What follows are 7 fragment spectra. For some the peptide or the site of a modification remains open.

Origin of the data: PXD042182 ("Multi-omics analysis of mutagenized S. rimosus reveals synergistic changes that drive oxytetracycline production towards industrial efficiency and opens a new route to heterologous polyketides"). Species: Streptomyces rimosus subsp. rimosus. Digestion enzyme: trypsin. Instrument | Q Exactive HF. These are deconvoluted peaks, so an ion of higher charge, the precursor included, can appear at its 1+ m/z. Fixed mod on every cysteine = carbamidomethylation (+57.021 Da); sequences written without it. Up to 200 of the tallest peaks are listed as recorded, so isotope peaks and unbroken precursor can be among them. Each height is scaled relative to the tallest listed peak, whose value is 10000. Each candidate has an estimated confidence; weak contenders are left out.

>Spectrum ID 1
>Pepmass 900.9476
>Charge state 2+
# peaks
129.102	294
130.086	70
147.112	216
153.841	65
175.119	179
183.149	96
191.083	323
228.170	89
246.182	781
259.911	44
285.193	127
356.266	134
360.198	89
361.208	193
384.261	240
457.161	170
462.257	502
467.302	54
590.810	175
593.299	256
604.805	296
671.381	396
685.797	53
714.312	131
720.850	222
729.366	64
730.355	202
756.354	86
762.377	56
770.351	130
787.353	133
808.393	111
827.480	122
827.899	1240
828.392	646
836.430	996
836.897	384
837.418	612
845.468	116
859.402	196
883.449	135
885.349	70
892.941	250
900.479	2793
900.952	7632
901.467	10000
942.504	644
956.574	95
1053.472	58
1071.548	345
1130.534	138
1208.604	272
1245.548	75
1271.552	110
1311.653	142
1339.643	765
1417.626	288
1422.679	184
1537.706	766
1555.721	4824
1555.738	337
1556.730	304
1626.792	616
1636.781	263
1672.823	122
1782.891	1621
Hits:
1. KGVVTADRDEHMTDVK - 99%
Modifications: none
Cleavages seen: 14 of 15
From protein: NAD-dependent malic enzyme (SRIMR7_13035, A0ABY3YYS3)
Annotation: 129.102 = y1-H2O; 130.086 = y1-NH3; 147.112 = y1; 228.170 = y2-H2O; 246.182 = y2; 285.193 = b3; 356.266 = a4; 361.208 = y3; 384.261 = b4; 462.257 = y4; 467.302 = b5-H2O; 593.299 = y5; 604.805 = b11++; 671.381 = b7; 720.850 = b13++; 730.355 = y6; 808.393 = y14++; 827.480 = b8; 827.899 = b15++; 836.897 = y15++; 859.402 = y7; 900.952 = prec++; 942.504 = b9; 1071.548 = b10; 1130.534 = y9; 1208.604 = b11; 1245.548 = y10; 1311.653 = a12; 1339.643 = b12; 1417.626 = y12; 1422.679 = b13-H2O; 1537.706 = b14-H2O; 1555.721 = b14; 1556.730 = b14 iso1; 1636.781 = b15-H2O

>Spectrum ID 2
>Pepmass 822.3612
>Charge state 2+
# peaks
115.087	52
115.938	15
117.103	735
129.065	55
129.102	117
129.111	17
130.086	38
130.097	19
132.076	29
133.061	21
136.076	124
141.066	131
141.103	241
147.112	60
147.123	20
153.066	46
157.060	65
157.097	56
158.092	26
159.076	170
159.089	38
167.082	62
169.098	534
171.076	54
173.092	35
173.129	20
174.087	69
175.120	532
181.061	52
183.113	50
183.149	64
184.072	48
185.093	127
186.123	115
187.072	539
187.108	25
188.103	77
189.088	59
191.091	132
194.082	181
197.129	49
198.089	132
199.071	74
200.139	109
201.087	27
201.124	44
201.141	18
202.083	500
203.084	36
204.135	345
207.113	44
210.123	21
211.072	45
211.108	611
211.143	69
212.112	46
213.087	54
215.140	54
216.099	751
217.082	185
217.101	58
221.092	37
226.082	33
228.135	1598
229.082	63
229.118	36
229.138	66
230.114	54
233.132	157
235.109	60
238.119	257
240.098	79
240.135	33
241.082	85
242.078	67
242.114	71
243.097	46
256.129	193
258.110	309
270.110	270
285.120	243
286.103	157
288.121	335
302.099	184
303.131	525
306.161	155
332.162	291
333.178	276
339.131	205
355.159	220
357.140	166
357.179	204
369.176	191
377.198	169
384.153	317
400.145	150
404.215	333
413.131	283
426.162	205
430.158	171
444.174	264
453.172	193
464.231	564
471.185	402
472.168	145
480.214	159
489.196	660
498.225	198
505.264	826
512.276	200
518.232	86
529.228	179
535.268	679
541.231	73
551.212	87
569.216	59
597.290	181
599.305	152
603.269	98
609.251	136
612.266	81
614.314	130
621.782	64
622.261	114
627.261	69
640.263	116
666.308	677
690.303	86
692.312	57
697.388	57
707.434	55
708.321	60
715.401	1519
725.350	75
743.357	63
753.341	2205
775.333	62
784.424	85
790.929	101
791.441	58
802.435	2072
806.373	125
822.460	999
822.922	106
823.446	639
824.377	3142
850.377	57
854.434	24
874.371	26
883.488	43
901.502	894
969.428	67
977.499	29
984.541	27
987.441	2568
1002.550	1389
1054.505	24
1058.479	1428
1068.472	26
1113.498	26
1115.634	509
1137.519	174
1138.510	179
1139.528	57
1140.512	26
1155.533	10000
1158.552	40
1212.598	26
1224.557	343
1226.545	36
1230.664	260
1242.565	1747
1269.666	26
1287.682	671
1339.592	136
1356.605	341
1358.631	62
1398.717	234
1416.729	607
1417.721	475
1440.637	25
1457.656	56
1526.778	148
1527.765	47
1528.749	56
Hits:
1. ADTNSPAYASMASAMR - 99%
Modifications: none
Cleavages seen: 14 of 15
From protein: Succinyl-diaminopimelate desuccinylase (dapE5, A0ABY3ZD73)
Annotation: 136.076 = imm. Y; 141.103 = internal PA-CO; 157.097 = internal SP-CO; 158.092 = y1-NH3; 159.076 = a2; 167.082 = internal SP-H2O; 169.098 = internal PA; 174.087 = internal NS-CO; 175.120 = y1; 184.072 = internal NS-H2O; 185.093 = internal SP; 187.072 = b2; 188.103 = internal TN-CO; 189.088 = internal DT-CO; 198.089 = internal TN-H2O; 199.071 = internal DT-H2O; 202.083 = internal NS; 203.084 = internal MA; 207.113 = internal AY-CO; 216.099 = internal TN; 217.082 = internal DT; 217.101 = internal TN iso1; 230.114 = internal ASA; 235.109 = internal AY; 238.119 = internal SPA-H2O; 256.129 = internal SPA; 270.110 = b3-H2O; 285.120 = internal TNS-H2O; 288.121 = b3; 303.131 = internal TNS; 306.161 = y2; 332.162 = internal PAY; 377.198 = y3; 384.153 = b4-H2O; 464.231 = y4; 471.185 = b5-H2O; 472.168 = b5-NH3; 489.196 = b5; 535.268 = y5; 621.782 = y12++; 640.263 = b7-NH3; 666.308 = y6; 753.341 = y7; 806.373 = y8-H2O; 824.377 = y8; 969.428 = y9-H2O; 987.441 = y9; 1058.479 = y10; 1137.519 = y11-H2O; 1138.510 = y11-NH3; 1155.533 = y11; 1224.557 = y12-H2O; 1242.565 = y12; 1339.592 = y13-NH3; 1356.605 = y13; 1440.637 = y14-NH3; 1457.656 = y14

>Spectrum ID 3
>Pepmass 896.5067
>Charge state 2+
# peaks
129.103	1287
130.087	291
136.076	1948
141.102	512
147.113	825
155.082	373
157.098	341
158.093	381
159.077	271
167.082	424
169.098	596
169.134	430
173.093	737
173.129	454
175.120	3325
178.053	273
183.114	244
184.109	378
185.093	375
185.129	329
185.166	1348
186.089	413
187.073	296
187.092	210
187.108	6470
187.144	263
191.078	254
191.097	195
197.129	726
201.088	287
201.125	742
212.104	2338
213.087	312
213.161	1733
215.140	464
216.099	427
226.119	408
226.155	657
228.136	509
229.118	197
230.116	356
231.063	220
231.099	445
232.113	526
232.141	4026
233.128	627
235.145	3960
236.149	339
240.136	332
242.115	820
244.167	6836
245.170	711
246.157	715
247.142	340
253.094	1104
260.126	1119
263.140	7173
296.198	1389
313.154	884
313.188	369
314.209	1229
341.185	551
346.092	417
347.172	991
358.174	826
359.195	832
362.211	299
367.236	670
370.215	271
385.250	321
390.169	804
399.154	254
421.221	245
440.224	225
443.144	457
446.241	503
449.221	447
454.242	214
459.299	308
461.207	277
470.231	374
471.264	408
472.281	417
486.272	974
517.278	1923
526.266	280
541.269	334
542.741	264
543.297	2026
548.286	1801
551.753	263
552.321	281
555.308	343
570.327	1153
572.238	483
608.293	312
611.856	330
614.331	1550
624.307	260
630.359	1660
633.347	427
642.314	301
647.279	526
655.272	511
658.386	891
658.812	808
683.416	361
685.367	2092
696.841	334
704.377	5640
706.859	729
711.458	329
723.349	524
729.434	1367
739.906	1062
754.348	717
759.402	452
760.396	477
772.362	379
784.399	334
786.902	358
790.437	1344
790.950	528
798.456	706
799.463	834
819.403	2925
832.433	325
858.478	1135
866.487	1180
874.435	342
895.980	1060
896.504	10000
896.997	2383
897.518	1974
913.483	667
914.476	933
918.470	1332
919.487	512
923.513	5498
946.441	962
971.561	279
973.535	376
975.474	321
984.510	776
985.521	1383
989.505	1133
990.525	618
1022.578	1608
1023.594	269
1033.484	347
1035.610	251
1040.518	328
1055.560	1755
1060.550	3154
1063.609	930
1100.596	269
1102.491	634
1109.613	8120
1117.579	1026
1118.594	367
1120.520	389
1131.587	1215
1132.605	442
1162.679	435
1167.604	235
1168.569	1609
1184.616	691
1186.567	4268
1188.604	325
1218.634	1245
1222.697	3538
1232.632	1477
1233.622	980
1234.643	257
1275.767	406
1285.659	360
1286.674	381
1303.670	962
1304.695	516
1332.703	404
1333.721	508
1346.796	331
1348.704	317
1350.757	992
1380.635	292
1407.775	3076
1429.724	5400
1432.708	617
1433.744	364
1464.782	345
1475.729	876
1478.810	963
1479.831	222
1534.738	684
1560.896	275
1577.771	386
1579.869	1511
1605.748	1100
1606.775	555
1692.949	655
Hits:
1. VLTAGQISVGHVIAVDGR - 99%
Modifications: none
Cleavages seen: 17 of 17
From protein: Long-chain-fatty-acid--CoA ligase FadD15 (SRIMR7_27360, A0ABY3Z7D8)
Annotation: 158.093 = y1-NH3; 175.120 = y1; 185.166 = a2; 212.104 = internal TAG-H2O; 213.161 = b2; 230.116 = internal TAG; 232.141 = y2; 296.198 = b3-H2O; 314.209 = b3; 347.172 = y3; 358.174 = internal TAGQ; 367.236 = b4-H2O; 385.250 = b4; 446.241 = y4; 517.278 = y5; 552.321 = b6-H2O; 555.308 = y11++; 570.327 = b6; 611.856 = y12++; 630.359 = y6; 683.416 = b7; 729.434 = y7; 739.906 = y15++; 790.437 = y16++; 866.487 = y8; 923.513 = y9; 1022.578 = y10; 1109.613 = y11; 1222.697 = y12; 1333.721 = y13-NH3; 1346.796 = b14; 1350.757 = y13; 1407.775 = y14; 1478.810 = y15; 1560.896 = b16; 1579.869 = y16; 1692.949 = y17

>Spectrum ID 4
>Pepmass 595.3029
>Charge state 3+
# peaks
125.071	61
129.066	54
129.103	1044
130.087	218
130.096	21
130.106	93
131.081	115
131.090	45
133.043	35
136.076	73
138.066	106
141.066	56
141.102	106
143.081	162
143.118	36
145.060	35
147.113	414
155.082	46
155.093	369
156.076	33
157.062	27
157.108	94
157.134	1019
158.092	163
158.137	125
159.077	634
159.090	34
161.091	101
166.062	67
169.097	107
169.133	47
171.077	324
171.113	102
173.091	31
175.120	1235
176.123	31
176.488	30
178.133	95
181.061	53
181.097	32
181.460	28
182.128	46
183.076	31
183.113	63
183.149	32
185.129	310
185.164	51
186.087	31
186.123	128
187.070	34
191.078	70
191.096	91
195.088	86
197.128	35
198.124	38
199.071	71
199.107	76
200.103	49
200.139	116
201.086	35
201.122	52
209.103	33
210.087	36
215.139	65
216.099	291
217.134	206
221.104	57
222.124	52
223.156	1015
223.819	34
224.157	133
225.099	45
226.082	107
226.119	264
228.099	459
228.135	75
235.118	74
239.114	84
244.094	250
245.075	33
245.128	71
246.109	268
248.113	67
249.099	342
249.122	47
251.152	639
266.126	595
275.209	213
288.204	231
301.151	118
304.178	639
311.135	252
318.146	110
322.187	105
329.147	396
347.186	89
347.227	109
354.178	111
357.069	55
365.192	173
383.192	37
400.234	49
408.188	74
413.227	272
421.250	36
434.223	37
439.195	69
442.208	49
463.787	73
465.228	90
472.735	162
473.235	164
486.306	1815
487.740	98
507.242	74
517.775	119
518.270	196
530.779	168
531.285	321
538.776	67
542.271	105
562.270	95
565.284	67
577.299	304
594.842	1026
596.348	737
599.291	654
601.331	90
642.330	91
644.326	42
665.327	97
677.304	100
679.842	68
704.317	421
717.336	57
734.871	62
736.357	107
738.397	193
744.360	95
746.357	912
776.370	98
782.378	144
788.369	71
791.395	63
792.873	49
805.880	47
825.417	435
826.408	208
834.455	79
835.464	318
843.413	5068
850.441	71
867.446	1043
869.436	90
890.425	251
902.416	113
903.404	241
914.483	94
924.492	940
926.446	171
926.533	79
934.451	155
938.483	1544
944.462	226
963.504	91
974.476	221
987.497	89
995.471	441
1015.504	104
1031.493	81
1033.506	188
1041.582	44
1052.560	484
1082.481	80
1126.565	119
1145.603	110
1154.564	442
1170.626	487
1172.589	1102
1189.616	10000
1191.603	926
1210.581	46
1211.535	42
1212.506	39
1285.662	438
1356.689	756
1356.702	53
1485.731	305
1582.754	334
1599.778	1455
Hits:
1. ALNEADEDNNRGPLKK - 90%
Modifications: none
Cleavages seen: 9 of 15
From protein: Small ribosomal subunit protein uS9 (rpsI, A0ABY3Z4M7)
Annotation: 129.103 = y1-H2O; 130.087 = y1-NH3; 130.106 = y1-H2O iso1; 147.113 = y1; 157.134 = a2; 158.137 = a2 iso1; 185.129 = b2; 275.209 = y2; 463.787 = y8++; 577.299 = y10-NH3++; 791.395 = y14-H2O++; 1041.582 = y9; 1170.626 = y10; 1285.662 = y11; 1356.689 = y12; 1485.731 = y13; 1582.754 = y14-NH3; 1599.778 = y14

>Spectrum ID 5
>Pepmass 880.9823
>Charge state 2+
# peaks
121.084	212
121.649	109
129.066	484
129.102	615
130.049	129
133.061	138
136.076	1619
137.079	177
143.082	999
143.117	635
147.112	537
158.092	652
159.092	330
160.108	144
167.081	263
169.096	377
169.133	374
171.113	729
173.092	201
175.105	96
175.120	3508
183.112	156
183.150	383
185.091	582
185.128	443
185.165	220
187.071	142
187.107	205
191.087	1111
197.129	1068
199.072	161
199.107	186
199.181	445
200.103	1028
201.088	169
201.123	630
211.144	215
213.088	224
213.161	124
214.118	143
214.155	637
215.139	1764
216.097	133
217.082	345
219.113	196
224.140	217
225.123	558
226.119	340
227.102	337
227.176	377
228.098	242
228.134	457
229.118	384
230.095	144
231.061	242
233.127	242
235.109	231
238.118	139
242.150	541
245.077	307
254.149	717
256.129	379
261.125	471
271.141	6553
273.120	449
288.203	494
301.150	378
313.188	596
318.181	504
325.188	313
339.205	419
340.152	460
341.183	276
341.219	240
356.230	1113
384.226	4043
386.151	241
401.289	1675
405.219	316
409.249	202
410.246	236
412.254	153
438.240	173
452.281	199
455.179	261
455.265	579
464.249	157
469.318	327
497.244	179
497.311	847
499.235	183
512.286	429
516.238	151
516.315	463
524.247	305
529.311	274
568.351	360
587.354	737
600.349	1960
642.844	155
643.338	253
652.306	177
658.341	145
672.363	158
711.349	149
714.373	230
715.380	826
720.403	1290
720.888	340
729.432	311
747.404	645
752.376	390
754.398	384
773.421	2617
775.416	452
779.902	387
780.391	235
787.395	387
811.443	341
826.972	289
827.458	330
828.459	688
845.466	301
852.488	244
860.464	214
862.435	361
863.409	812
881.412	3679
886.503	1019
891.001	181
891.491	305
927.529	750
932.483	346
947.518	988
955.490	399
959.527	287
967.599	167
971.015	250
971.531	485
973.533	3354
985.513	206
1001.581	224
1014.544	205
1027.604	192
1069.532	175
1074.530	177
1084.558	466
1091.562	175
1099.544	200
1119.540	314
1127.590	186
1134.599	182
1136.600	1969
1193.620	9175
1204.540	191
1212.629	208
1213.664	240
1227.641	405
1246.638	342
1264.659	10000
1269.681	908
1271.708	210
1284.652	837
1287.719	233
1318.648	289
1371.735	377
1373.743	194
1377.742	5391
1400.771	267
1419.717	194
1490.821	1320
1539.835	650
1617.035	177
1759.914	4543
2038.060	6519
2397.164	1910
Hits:
1. AAQIIAGYSLGEADILR - 99%
Modifications: none
Cleavages seen: 15 of 16
From protein: DNA polymerase III subunit alpha (dnaE1, A0ABY3Z8C1)
Annotation: 129.066 = internal AG; 136.076 = imm. Y; 137.079 = imm. Y iso1; 143.082 = b2; 143.117 = internal LG-CO; 158.092 = y1-NH3; 171.113 = internal LG; 173.092 = internal EA-CO; 175.120 = y1; 183.112 = internal SL-H2O; 185.128 = internal IA; 187.071 = internal GE; 199.181 = internal II-CO; 200.103 = internal AQ; 201.088 = internal EA; 201.123 = internal SL; 214.155 = internal QI-CO; 227.176 = internal II; 229.118 = internal DI; 242.150 = internal QI; 271.141 = b3; 288.203 = y2; 313.188 = internal AQI; 356.230 = a4; 384.226 = b4; 401.289 = y3; 469.318 = a5; 497.311 = b5; 516.315 = y4; 568.351 = b6; 587.354 = y5; 773.421 = y7; 845.466 = y16++; 886.503 = y8; 971.531 = b10-NH3; 973.533 = y9; 1136.600 = y10; 1193.620 = y11; 1227.641 = b13-H2O; 1246.638 = y12-H2O; 1264.659 = y12; 1377.742 = y13; 1490.821 = y14

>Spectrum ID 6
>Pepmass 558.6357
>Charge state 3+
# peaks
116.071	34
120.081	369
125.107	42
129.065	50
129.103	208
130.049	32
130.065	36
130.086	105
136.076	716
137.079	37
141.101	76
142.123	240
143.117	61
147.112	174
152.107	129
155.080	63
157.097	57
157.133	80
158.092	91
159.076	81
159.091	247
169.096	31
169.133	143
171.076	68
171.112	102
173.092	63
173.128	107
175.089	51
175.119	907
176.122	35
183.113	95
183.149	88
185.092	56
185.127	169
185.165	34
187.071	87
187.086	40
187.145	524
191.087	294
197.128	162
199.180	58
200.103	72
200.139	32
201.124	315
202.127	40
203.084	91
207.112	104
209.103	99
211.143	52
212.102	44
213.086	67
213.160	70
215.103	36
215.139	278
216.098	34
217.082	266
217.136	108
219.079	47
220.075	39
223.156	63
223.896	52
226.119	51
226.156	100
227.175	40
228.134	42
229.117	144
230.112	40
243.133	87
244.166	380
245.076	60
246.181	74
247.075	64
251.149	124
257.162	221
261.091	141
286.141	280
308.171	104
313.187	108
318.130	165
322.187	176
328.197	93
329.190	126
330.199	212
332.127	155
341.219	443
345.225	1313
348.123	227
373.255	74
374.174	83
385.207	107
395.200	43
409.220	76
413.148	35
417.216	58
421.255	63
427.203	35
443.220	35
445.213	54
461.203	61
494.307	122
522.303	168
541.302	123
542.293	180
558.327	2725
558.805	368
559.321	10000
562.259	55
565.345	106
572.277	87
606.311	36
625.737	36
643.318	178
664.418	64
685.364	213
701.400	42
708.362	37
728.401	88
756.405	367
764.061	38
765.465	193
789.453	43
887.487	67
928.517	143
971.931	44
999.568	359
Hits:
1. LTTDMIAYTVAHIPK - 99%
Modifications: none
Cleavages seen: 10 of 14
From protein: Methylmalonyl-CoA mutase (scpA1, A0ABY3YWQ3)
Annotation: 129.103 = y1-H2O; 130.086 = y1-NH3; 136.076 = imm. Y; 137.079 = imm. Y iso1; 147.112 = y1; 187.145 = a2; 197.128 = b2-H2O; 215.139 = b2; 226.156 = y2-H2O; 244.166 = y2; 308.171 = internal VAH; 318.130 = internal TTD; 322.187 = internal AHI; 348.123 = internal TDM; 409.220 = internal TVAH; 421.255 = internal VAHI; 494.307 = y4; 562.259 = b5; 565.345 = y5; 664.418 = y6; 765.465 = y7; 928.517 = y8; 999.568 = y9

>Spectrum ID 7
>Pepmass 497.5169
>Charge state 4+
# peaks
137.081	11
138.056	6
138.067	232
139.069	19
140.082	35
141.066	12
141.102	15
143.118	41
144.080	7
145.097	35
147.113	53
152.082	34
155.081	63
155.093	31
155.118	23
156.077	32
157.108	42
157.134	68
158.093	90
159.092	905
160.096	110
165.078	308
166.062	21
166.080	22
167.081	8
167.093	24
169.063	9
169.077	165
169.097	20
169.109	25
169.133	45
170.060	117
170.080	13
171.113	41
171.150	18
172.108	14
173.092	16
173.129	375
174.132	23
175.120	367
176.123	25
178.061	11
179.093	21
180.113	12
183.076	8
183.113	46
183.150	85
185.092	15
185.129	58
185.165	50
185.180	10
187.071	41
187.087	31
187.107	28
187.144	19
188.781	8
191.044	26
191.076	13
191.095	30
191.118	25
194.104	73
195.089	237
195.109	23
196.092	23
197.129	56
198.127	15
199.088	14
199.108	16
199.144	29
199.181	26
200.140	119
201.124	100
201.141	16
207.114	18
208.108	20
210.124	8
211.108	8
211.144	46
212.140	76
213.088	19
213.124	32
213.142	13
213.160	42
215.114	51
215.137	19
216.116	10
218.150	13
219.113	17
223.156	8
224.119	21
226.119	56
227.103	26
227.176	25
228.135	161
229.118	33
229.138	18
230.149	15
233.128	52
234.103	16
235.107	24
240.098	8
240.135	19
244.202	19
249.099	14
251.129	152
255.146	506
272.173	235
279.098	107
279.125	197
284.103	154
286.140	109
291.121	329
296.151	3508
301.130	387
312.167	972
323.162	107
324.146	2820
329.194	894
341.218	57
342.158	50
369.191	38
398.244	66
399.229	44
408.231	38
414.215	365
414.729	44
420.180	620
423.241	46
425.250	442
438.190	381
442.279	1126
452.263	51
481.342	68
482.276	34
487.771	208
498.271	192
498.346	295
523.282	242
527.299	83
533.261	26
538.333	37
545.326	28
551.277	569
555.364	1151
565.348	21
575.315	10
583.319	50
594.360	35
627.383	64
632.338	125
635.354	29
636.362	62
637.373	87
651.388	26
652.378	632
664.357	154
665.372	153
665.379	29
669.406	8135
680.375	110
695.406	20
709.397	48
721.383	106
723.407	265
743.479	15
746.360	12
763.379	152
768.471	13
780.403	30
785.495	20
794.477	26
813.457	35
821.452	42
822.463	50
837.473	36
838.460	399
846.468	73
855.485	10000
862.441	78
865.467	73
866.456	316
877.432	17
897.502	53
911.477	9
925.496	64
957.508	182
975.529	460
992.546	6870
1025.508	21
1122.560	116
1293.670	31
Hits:
1. SIPLFGHLPYVMGEGNKK - 60%
Annotation: 147.113 = y1; 173.129 = a2; 174.132 = a2 iso1; 183.113 = b2-H2O; 201.124 = b2; 575.315 = y5; 632.338 = y6; 746.360 = y7-NH3; 763.379 = y7; 780.403 = y14-NH3++; 862.441 = y8; 1025.508 = y9; 1122.560 = y10